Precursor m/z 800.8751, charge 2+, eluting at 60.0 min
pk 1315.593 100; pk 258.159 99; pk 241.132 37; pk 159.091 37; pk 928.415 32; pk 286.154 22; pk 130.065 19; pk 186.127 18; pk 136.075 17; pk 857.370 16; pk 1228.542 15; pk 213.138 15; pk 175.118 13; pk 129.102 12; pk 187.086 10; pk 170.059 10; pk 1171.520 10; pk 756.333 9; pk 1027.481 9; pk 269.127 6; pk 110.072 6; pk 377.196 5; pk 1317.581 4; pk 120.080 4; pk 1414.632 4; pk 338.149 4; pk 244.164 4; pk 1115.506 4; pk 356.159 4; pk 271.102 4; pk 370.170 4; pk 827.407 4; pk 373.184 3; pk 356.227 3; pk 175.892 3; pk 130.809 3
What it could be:
- WVSGGSVATYSEAMR	very strong, 99%
Molecular formula: C69H105N19O23S
Calculated mass: 1599.7351 Da
Precursor mass error: +0.3 ppm
Matched intensity: 69%
Backbone bonds with an ion: 9 of 14
Peak identities:
pk 1315.593 100 y13; pk 258.159 99 a2; pk 241.132 37 n/a; pk 159.091 37 Imm-W; pk 928.415 32 y8; pk 286.154 22 b2; pk 130.065 19 n/a; pk 186.127 18 n/a; pk 136.075 17 Imm-Y; pk 857.370 16 y7; pk 1228.542 15 y12; pk 213.138 15 n/a; pk 175.118 13 y1; pk 129.102 12 n/a; pk 187.086 10 n/a; pk 170.059 10 n/a; pk 1171.520 10 y11; pk 756.333 9 y6; pk 1027.481 9 y9; pk 269.127 6 n/a; pk 110.072 6 n/a; pk 377.196 5 y3; pk 1317.581 4 n/a; pk 120.080 4 n/a; pk 1414.632 4 n/a; pk 338.149 4 n/a; pk 244.164 4 n/a; pk 1115.506 4 n/a; pk 356.159 4 n/a; pk 271.102 4 n/a; pk 370.170 4 n/a; pk 827.407 4 b9-H2O; pk 373.184 3 b3; pk 356.227 3 n/a; pk 175.892 3 n/a; pk 130.809 3 n/a

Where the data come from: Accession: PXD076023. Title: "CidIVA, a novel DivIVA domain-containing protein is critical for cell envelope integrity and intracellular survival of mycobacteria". Conditions of this sample: organism: Mycobacterium smegmatis; material: cell lysate immunoprecipitate; treatment: anti-FLAG pull-down; time: 12 h growth. Proteins were subjected to digestion with trypsin. Which instrument and fragmentation? orbitrap and HCD.